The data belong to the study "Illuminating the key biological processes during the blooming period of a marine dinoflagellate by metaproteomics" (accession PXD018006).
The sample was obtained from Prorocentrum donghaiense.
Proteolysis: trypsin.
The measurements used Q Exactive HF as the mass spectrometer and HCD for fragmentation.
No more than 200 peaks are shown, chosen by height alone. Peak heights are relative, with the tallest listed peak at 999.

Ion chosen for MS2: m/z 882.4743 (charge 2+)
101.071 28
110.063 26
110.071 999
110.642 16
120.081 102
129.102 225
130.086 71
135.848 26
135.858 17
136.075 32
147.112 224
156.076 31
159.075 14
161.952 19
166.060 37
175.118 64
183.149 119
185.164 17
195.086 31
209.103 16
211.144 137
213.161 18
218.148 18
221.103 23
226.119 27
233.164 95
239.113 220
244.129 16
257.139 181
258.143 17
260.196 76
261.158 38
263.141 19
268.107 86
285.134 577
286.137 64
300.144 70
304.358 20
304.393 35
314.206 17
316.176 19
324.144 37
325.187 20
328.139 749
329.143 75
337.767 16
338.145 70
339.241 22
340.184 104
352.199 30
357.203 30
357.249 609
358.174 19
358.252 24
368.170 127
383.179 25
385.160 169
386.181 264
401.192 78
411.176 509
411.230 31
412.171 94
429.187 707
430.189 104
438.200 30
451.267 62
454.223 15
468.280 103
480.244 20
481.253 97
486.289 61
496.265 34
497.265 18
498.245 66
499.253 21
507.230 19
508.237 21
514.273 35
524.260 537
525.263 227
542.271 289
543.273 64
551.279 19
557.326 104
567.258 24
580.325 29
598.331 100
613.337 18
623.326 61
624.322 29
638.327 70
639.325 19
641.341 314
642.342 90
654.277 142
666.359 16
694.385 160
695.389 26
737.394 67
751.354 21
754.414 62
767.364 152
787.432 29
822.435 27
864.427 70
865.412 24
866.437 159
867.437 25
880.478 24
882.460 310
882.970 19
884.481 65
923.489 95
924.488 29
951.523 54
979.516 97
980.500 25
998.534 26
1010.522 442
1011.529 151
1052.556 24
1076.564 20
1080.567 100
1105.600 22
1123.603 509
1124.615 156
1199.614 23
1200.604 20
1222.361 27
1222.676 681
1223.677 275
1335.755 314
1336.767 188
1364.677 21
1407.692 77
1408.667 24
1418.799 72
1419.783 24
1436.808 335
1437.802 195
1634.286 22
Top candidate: [Carbamyl]-FHTIVISTQHAEPLK
Probability: 0.85
Also possible: nothing close
Precursor error: -1.5 ppm
Cleavages seen: 14 of 14
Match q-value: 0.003
Observed mass: 1762.934 Da
What each peak is:
  110.071 imm(H)
  328.139 b2
  429.187 b3
  1222.676 y11
  357.249 y3
  524.260 b4-H2O
  411.176 b3-H2O
  1123.603 y10
  1010.522 y9
  1436.808 y13
  641.341 b5
  1335.755 y12
  542.271 b4
  1223.677 y11 isotope
  525.263 b4-H2O isotope
  129.102 y1-H2O
  147.112 y1
  239.113 int HT
  1437.802 y13 isotope
  1336.767 y12 isotope
  694.385 y6
  1124.615 y10 isotope
  1011.529 y9 isotope
  211.144 int PL
  183.149 int PL-CO
  557.326 y5
  430.189 b3 isotope
  340.184 int EPL
  468.280 y4-H2O
  120.081 imm(F)
  923.489 y8
  642.342 b5 isotope
  401.192 a3
  1407.692 b12
  260.196 y2
  329.143 b2 isotope
  1418.799 y13-H2O
  130.086 y1-NH3
  338.145 int HAE
  300.144 a2
  543.273 b4 isotope
  754.414 b6
  451.267 int HTIV
  623.326 b5-H2O
  486.289 y4
  514.273 a4
  352.199 int HTI
  787.432 y14++
  924.488 y8 isotope
  101.071 imm(Q)
  822.435 y7
  695.389 y6 isotope
  1052.556 b9-H2O
  358.252 y3 isotope
  1419.783 y13-NH3
  221.103 int HT-H2O
  1105.600 y10-H2O
  314.206 int TIV
  209.103 int HA